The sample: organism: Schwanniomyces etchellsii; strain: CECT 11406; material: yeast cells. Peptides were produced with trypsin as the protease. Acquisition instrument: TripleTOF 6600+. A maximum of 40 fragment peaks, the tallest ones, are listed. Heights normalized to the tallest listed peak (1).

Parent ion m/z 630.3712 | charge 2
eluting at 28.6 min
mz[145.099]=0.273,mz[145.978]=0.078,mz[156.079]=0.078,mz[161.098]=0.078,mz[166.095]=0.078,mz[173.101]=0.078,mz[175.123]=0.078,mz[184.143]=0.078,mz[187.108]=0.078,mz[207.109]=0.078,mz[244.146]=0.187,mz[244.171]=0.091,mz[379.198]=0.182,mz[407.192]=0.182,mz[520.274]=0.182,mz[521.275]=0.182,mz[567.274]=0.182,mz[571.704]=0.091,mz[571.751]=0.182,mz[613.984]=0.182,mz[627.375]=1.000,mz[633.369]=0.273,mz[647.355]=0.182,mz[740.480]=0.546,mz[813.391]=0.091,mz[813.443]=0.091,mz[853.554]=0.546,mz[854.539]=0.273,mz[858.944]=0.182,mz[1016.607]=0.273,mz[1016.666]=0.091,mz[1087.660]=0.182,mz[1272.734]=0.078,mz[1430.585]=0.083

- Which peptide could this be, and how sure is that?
    TAAYLIPIIER [almost certain]

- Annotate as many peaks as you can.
  a(2): 145.099
a(4): 379.198
b(4): 407.192
b(5): 520.274
y(5): 627.375
b(6): 633.369
y(6): 740.480
y(7): 853.554
y(8): 1016.607
y(9): 1087.660

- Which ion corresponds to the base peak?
  The peak at m/z 627.375 belongs to y(5), i.e. the last 5 residues (PIIER), charge 1+.

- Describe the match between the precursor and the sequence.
  With a calculated m/z of 630.3715, the error comes to -0.5 ppm.

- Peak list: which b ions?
  b4, b5 and b6.